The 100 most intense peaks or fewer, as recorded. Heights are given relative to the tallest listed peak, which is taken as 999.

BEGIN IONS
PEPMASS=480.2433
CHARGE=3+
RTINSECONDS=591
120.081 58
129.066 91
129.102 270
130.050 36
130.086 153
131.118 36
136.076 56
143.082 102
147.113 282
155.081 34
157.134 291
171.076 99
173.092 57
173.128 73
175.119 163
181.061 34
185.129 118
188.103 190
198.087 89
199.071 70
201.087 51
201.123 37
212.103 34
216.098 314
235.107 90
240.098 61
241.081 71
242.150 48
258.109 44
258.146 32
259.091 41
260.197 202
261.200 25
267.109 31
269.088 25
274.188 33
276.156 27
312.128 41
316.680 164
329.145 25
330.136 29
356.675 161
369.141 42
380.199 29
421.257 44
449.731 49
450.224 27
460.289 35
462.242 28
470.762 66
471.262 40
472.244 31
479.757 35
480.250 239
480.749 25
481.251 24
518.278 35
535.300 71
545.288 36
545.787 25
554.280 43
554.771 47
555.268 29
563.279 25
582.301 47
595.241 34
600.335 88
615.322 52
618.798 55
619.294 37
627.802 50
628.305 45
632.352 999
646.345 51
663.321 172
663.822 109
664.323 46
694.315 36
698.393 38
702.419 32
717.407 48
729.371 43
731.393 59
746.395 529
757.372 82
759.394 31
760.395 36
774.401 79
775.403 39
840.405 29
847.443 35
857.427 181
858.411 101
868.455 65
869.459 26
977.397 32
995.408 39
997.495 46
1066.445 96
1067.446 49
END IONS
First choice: IAEQEHVQEDLK 0.99
PTMs: none
Precursor error: -1.3 ppm
Backbone bonds with an ion: 8 of 11
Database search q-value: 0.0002
Order not shown by the fragments: V7-D10
Marked peaks: 129.102 y1-H2O, 130.086 y1-NH3, 147.113 y1, 157.134 a2, 185.129 b2, 260.197 y2, 261.200 y2 M+1, 329.145 AEQ internal, 554.280 y9-H2O++, 554.771 y9-NH3++, 555.268 y9-NH3++ M+1, 563.279 y9++, 618.798 y10-H2O++, 619.294 y10-H2O++ M+1, 627.802 y10++, 628.305 y10++ M+1, 663.321 y11++, 663.822 y11++ M+1, 664.323 y11++ M+2, 731.393 y6, 868.455 y7, 869.459 y7 M+1, 997.495 y8

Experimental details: The sample: strain: H9c2. Protease: trypsin. Spectra were acquired by HCD fragmentation.